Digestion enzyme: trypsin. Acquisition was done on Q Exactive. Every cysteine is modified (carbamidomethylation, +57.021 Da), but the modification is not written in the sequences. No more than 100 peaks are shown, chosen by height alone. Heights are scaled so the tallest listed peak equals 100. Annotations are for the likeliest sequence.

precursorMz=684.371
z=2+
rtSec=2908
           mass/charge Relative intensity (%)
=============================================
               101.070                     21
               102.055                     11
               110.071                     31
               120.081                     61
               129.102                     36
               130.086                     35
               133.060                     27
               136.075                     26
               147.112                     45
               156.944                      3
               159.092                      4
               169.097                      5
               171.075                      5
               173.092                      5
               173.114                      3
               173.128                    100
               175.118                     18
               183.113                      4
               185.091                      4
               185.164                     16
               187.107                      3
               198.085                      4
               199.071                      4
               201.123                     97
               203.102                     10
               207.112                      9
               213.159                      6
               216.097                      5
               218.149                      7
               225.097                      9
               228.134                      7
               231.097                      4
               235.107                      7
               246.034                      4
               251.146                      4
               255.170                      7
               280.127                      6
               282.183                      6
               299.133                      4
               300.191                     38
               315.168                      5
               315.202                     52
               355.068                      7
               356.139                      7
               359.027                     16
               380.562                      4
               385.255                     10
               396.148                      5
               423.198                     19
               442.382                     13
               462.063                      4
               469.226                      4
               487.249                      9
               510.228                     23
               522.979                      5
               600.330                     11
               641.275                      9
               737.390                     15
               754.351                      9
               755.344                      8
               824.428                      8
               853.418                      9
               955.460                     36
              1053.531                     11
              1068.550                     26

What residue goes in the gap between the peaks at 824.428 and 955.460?
Taking the difference yields 131.032, in agreement with methionine (M), residue mass 131.040.

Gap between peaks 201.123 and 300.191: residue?
Gap 99.068: valine (V), residue mass 99.068.

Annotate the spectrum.
110.071 (imm(H)), 129.102 (y1-H2O), 130.086 (y1-NH3), 147.112 (y1), 169.097 (int PA), 173.128 (a2), 183.113 (b2-H2O), 185.164 (int LV-CO), 201.123 (b2), 213.159 (int LV), 218.149 (y2), 225.097 (int SH), 282.183 (b3-H2O), 300.191 (b3), 315.202 (y3), 356.139 (int MSH), 423.198 (int HLGD), 469.226 (y9-H2O++), 487.249 (y5), 600.330 (y6), 737.390 (y7), 824.428 (y8), 955.460 (y9), 1053.531 (b10), 1068.550 (y10)

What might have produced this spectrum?
SLVLMSHLGDPAK (confidence 0.99)

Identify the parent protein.
Phosphoglycerate kinase (pgk, A0AA87NM70, Treponema medium), residues 53 to 65.

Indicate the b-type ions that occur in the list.
b2, b3 and b10.

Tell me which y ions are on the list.
y1, y2, y3, y5, y6, y7, y8, y9 and y10.

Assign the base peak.
At m/z 173.128 the ion is a2, which denotes the first 2 residues (SL), charge 1+, minus CO.